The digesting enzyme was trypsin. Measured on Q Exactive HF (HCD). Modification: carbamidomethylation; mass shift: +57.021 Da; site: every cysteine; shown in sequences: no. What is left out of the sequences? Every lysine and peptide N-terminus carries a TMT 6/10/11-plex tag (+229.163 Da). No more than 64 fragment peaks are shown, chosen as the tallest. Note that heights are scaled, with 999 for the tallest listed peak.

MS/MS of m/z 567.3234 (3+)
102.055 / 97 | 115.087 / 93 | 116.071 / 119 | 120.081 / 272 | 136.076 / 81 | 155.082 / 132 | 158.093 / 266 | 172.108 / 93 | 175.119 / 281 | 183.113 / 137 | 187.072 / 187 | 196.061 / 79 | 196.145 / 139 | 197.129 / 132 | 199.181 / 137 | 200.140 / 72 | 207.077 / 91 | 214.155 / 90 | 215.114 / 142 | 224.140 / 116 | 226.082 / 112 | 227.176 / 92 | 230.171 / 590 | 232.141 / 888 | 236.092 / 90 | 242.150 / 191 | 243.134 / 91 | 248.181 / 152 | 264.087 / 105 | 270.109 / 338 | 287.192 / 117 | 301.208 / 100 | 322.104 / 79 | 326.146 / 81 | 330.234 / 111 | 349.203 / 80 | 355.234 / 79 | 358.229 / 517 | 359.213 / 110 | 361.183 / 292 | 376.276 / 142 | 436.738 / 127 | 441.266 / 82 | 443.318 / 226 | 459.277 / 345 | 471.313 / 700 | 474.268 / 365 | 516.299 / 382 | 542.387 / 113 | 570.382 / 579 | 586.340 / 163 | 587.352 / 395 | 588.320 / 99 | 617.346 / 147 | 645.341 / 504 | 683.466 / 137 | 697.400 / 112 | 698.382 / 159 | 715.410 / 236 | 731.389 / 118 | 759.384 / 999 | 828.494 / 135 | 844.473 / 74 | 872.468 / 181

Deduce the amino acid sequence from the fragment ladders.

The precursor m/z of 567.3234 at charge 3+ translates to a neutral mass of 1698.948 Da.

y series, read from the C-terminus, beginning at water plus a proton (19.018):
y1 175.119: +156.101 = R
y2 232.141: +57.022 = G
y3 361.183: +129.042 = E
y4 474.268: +113.085 = L/I
y5 587.352: +113.084 = L/I
y6 715.410: +128.058 = Q
y7 828.494: +113.084 = L/I
Whole peptide (MH+) minus the last y ion: 871.46 = residues left unassigned

Start at 1.007 (a proton) and follow the b series from the N-terminus:
b1 287.192: +286.185 = G with the terminal +229.16
b2 358.229: +71.037 = A
b3 459.277: +101.048 = T
b4 516.299: +57.022 = G
b5 645.341: +129.042 = E
b6 759.384: +114.043 = N
b7 872.468: +113.084 = L/I

Match = GATGENLLQLLEGR, mass (calc.) = 1698.947 Da. These steps cannot tell L from I.

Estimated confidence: near certain, 99%
Peak identities: 102.055 (imm(E)), 158.093 (y1-NH3+), 175.119 (y1+), 187.072 (internal GE), 199.181 (internal LL-CO), 214.155 (internal LQ-CO), 215.114 (y2-NH3+), 227.176 (internal LL), 230.171 (intact tag), 232.141 (y2+), 242.150 (internal LQ), 243.134 (internal LE), 287.192 (b1+), 330.234 (a2+), 349.203 (y6-H2O++), 355.234 (internal LLQ), 358.229 (b2+), 361.183 (y3+), 441.266 (b3-H2O+), 459.277 (b3+), 474.268 (y4+), 516.299 (b4+), 587.352 (y5+), 617.346 (a5+), 645.341 (b5+), 697.400 (y6-H2O+), 698.382 (y6-NH3+), 715.410 (y6+), 731.389 (a6+), 759.384 (b6+), 828.494 (y7+), 844.473 (a7+), 872.468 (b7+)